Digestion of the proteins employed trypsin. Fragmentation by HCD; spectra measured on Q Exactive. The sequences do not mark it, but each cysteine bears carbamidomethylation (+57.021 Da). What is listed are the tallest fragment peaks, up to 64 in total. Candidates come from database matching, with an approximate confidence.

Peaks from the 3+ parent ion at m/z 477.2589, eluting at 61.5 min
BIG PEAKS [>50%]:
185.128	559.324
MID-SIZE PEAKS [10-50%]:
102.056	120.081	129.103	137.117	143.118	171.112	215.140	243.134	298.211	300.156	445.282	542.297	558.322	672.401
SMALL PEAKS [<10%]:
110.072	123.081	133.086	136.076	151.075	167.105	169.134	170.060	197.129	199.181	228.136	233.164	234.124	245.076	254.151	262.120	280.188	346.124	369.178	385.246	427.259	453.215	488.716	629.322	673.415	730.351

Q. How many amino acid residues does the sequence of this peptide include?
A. Length: 12 residues.

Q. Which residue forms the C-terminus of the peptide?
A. Arginine [R].

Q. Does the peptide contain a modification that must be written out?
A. Yes, it bears a heavy SILAC label on R12.

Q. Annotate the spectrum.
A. y1 +R[+10.0083] = 185.128; y2 +L = 298.211; y3 +F = 445.282; y4 +N = 559.324; y5 +I = 672.401; b2 +LE = 243.134; b3 +G = 300.156; b6 +LTD = 629.322; y4-NH3 = 542.297; a2 = 215.140; int(GL-CO) = 143.118; int(GL) = 171.112; int(IN) = 228.136; int(NF-CO) = 234.124; int(DE) = 245.076; int(NF) = 262.120; int(TDE) = 346.124; imm. E = 102.056; imm. F = 120.081

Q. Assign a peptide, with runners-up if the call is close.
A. LEGLTDEINFLR[+10.0083]
P(correct): 99%
Other possibilities: n/a

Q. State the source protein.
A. Keratin, type II cytoskeletal 8 (KRT8, P05787, Homo sapiens), residues 214 to 225.

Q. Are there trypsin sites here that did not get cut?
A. No.